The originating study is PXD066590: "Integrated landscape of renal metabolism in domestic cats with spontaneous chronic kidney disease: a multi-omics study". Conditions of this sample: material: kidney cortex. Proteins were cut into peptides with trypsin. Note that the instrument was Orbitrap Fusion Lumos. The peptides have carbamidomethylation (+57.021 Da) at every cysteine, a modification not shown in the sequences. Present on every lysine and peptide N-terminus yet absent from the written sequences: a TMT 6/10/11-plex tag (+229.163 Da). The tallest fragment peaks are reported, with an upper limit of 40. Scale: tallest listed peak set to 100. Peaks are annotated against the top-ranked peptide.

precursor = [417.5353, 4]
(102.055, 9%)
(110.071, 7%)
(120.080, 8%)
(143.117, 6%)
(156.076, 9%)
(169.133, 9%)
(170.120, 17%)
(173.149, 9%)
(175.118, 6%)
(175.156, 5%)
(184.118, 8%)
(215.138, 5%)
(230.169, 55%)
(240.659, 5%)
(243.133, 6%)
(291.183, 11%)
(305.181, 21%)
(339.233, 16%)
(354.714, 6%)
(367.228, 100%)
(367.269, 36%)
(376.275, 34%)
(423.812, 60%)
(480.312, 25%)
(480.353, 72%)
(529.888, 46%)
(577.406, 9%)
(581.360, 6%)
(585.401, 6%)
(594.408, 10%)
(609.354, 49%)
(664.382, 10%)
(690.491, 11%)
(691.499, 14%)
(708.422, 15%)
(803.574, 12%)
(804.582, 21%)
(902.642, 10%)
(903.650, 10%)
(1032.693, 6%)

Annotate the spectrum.
y1 (376.275) | y2(2+) (367.269) | y3(2+) (423.812) | y4(2+) (480.353) | y5(2+) (529.888) | y6(2+) (594.408) | b1 (367.228) | b1(2+) (184.118) | b2 (480.312) | b2(2+) (240.659) | b3 (609.354) | b3(2+) (305.181) | b4 (708.422) | b4(2+) (354.714) | y6-H2O(2+) (585.401) | a1 (339.233) | a3 (581.360) | internal LE-CO (215.138) | internal LE (243.133) | imm. E (102.055) | imm. H (110.071) | cleaved tag (230.169)

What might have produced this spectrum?
HLEVLIKK
Confidence in the match: almost certain
Lower-ranked matches: none

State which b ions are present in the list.
b1, b2, b3 and b4.

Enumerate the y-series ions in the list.
y1, y2, y3, y4, y5 and y6.

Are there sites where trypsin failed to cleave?
After K7; 1 in total.

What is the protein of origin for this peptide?
Sterol carrier protein 2 (SCP2, A0ABI7ZBT2), residues 161 to 168.